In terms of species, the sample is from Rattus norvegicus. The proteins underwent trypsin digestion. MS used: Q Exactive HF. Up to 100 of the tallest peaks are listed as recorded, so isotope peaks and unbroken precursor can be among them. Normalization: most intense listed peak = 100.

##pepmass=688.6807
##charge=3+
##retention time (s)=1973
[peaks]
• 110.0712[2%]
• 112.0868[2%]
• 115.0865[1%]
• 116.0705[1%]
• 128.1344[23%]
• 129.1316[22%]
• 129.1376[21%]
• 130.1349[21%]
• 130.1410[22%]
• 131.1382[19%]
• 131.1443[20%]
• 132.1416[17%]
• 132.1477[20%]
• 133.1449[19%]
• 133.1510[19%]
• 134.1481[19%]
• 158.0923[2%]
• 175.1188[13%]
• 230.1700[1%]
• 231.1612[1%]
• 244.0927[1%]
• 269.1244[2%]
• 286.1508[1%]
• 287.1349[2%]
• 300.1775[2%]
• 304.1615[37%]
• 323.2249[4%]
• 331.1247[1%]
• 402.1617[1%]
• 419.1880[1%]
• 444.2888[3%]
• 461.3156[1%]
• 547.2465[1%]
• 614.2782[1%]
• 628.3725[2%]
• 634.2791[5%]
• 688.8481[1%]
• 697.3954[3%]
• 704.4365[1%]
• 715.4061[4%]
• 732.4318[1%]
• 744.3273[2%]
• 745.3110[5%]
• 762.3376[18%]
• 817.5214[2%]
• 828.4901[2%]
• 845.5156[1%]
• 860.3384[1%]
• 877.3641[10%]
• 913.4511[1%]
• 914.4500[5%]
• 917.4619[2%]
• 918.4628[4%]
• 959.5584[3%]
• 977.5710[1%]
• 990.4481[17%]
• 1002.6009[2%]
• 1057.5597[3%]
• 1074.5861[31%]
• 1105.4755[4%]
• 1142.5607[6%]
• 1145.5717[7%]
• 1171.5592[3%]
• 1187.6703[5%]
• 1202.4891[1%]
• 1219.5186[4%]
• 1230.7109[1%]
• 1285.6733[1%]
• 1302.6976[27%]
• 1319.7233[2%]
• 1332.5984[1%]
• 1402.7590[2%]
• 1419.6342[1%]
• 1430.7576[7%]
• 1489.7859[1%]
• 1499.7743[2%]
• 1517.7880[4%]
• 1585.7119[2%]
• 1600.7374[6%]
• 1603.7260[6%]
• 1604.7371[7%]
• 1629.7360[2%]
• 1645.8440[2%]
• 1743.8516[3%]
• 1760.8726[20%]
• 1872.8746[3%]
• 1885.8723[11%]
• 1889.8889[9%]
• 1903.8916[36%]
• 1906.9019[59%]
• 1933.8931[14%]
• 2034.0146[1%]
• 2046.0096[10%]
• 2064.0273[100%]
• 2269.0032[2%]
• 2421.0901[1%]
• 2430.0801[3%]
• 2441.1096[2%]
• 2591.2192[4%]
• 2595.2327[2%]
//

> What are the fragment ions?
imm R-NH3 (112.0868) | reporter ion (128.1344) | reporter ion (129.1316) | reporter ion (129.1376) | reporter ion (130.1349) | reporter ion (130.1410) | reporter ion (131.1382) | reporter ion (131.1443) | reporter ion (132.1416) | reporter ion (132.1477) | reporter ion (133.1449) | reporter ion (133.1510) | reporter ion (134.1481) | y1-NH3 (158.0923) | y1 (175.1188) | b1(2+) (231.1612) | internal-DQ (244.0927) | y2-H2O (286.1508) | y2-NH3 (287.1349) | y2 (304.1615) | internal-DQS (331.1247) | y3-NH3 (402.1617) | y3 (419.1880) | b1 (461.3156) | y4 (547.2465) | internal-PSSLND (614.2782) | b3-NH3 (628.3725) | y5 (634.2791) | a4 (704.4365) | b4-NH3 (715.4061) | b4 (732.4318) | y6-H2O (744.3273) | y6-NH3 (745.3110) | y6 (762.3376) | a5 (817.5214) | b5-NH3 (828.4901) | b5 (845.5156) | y7-NH3 (860.3384) | y7 (877.3641) | b6 (959.5584) | y8 (990.4481) | b7-NH3 (1057.5597) | b7 (1074.5861) | y9 (1105.4755) | b8 (1187.6703) | y10-NH3 (1202.4891) | y10 (1219.5186) | b9-NH3 (1285.6733) | b9 (1302.6976) | y11 (1332.5984) | a10 (1402.7590) | y12 (1419.6342) | b10 (1430.7576) | a11 (1489.7859) | b11-H2O (1499.7743) | b11 (1517.7880) | y14-H2O (1585.7119) | y14 (1603.7260) | y14+i (1604.7371) | b12 (1645.8440) | b13-NH3 (1743.8516) | b13 (1760.8726) | b14-NH3 (1872.8746) | parent (2064.0273)

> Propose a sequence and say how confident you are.
[+304.2071]-RPSSLNDLDQSQDER
Assignment confidence: confident